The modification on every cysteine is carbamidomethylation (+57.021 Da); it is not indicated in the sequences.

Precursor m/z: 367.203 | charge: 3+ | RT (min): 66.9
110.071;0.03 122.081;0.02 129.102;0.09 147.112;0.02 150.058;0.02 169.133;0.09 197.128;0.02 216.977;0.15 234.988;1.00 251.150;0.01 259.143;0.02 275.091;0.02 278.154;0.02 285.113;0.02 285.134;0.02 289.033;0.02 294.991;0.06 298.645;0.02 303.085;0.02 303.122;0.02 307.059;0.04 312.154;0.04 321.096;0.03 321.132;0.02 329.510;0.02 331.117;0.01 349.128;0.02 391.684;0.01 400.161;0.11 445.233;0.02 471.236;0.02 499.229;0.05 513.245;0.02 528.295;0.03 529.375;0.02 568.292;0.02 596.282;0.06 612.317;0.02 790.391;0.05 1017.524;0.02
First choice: LPVDFHIKM (90%)
Mods: none
Molecular formula: C52H82N12O12S
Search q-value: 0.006
Protein: Lethal(3)malignant brain tumor-like protein 2 (L3MBTL2, Q969R5)
Location: 307-315
Protein's organism: Homo sapiens
Assigned peaks:
110.071;0.03(immonium H) 122.081;0.02(none) 129.102;0.09(none) 147.112;0.02(none) 150.058;0.02(y1) 169.133;0.09(none) 197.128;0.02(none) 216.977;0.15(none) 234.988;1.00(none) 251.150;0.01(none) 259.143;0.02(none) 275.091;0.02(none) 278.154;0.02(y2) 285.113;0.02(none) 285.134;0.02(none) 289.033;0.02(none) 294.991;0.06(none) 298.645;0.02(none) 303.085;0.02(none) 303.122;0.02(none) 307.059;0.04(none) 312.154;0.04(none) 321.096;0.03(none) 321.132;0.02(none) 329.510;0.02(y8^3) 331.117;0.01(none) 349.128;0.02(none) 391.684;0.01(none) 400.161;0.11(none) 445.233;0.02(y7^2) 471.236;0.02(none) 499.229;0.05(none) 513.245;0.02(none) 528.295;0.03(y4) 529.375;0.02(none) 568.292;0.02(none) 596.282;0.06(none) 612.317;0.02(none) 790.391;0.05(y6) 1017.524;0.02(none)

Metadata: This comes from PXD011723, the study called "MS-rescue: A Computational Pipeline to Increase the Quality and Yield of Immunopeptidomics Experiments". Material from Homo sapiens was analysed. Recorded for this sample: strain: Jurkat; material: cells; health: T-cell acute lymphoblastic leukemia; treatment: lysis with Triton X-100; dose: 0.113% (w/v); detergent concentration: high relative to critical micelle concentration; extract: HLA class I immunoprecipitation (W6/32); fraction: pooled even fractions. Protease treatment was omitted before the peptides were measured. Analysis was carried out on Orbitrap Fusion Lumos.